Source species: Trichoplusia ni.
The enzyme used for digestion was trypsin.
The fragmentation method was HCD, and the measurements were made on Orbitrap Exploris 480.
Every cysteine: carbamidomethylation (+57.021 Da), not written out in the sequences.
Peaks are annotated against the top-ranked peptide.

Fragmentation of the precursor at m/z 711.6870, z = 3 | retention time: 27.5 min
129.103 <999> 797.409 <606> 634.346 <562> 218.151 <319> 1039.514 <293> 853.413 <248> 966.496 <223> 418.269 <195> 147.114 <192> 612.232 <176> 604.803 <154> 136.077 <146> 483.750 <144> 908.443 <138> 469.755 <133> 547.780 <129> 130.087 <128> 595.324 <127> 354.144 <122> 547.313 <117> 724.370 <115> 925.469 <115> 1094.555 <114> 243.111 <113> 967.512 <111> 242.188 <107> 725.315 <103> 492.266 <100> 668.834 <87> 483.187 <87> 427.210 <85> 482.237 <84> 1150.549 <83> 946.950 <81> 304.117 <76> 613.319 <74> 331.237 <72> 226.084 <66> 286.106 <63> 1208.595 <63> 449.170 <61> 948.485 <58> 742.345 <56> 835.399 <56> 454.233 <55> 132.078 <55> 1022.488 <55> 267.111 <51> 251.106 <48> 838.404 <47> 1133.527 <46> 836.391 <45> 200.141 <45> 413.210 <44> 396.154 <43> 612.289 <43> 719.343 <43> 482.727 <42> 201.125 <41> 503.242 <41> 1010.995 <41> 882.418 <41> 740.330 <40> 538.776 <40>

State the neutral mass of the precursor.
Using (m/z − 1.00728) × 3, the mass is 2132.039 Da.

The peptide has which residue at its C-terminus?
Lysine, K.

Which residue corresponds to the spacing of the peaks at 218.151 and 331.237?
Taking the difference yields 113.086, in agreement with leucine or isoleucine (L/I), residue mass 113.084.

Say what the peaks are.
y1 +K: 147.114
y2 +A: 218.151
y3 +I: 331.237
y4 +S: 418.269
y5 +E: 547.313
y6 +S: 634.346
y7 +Y: 797.409
y8 +Q: 925.469
y9 +N: 1039.514
y14^2+: 838.404
b2 +LK: 242.188
b5 +SEH: 595.324
b6 +E: 724.370
b7 +E: 853.413
b7^2+: 427.210
b8 +L: 966.496
b8^2+: 483.750
b9 +Q: 1094.555
b9^2+: 547.780
b10 +N: 1208.595
b10^2+: 604.803
b11^2+ +Q: 668.834
y1-18: 129.103
y1-17: 130.087
y2-18: 200.141
y2-17: 201.125
y8-17: 908.443
y8-18^2+: 454.233
y9-17: 1022.488
y10-17: 1150.549
b7-18: 835.399
b7-17: 836.391
b8-18: 948.485
b9-18^2+: 538.776
internal QN: 243.111
internal YS: 251.106
internal EH: 267.111
internal SES-18: 286.106
internal SES: 304.117
internal SEH: 354.144
internal EHE: 396.154
internal KSEH: 482.237
internal SEHE: 483.187
immonium Y: 136.077

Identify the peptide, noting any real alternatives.
LKSEHEELQNQYSESIAK (firm)

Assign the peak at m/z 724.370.
Assignment for m/z 724.370: b6, i.e. the first 6 residues (LKSEHE), charge 1+.

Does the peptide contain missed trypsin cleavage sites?
Missed cleavages: 1; C-terminal to K2.

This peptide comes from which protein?
Golgin subfamily A member 2 (LOC113501252, A0A7E5WBU3), residues 357 to 374.